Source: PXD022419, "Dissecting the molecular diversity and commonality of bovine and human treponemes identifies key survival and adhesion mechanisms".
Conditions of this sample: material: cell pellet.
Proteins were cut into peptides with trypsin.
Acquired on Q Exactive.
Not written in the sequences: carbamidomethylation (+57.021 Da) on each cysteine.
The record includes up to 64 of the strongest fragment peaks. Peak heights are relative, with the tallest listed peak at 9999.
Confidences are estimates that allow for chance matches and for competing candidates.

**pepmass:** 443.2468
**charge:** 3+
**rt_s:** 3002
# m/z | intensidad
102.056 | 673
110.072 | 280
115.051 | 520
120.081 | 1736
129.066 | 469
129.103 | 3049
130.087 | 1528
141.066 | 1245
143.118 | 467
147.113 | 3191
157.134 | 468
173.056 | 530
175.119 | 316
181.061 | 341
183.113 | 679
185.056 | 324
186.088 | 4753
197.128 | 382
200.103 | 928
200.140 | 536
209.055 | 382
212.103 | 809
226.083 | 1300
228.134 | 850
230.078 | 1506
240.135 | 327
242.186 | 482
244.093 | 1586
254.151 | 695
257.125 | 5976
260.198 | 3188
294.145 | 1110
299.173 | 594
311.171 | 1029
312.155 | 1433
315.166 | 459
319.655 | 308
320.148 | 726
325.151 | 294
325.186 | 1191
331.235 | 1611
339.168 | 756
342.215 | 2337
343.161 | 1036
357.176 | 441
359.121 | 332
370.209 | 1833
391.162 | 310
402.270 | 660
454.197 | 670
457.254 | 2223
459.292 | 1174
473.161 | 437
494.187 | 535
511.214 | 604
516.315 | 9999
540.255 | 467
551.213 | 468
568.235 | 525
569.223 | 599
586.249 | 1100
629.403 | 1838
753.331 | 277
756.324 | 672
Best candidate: ENIDGGLIGGAALK
Assignment confidence: 99%
Modified residues: none | Elemental formula: C57H98N16O20 | Backbone bonds with an ion: 10 of 13 | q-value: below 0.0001 | Neutral mass: 1326.719 Da
Annotated peaks: a1 (102.06); GG internal (115.05); GA internal (129.07); y1-H2O (129.10); y1-NH3 (130.09); y1 (147.11); DG internal (173.06); GGA internal (186.09); GAA internal (200.10); NI-CO internal (200.14); b2-H2O (226.08); NI internal (228.13); DGG internal (230.08); y2-H2O (242.19); b2 (244.09); GGAA internal (257.13); y2 (260.20); IGGA internal (299.17); y3 (331.24); b3-H2O (339.17); NID internal (343.16); b3 (357.18); y4 (402.27); b4-H2O (454.20); y5 (459.29); b5-H2O (511.21); y6 (516.32); b6-H2O (568.24); b6-NH3 (569.22); b6 (586.25); y7 (629.40)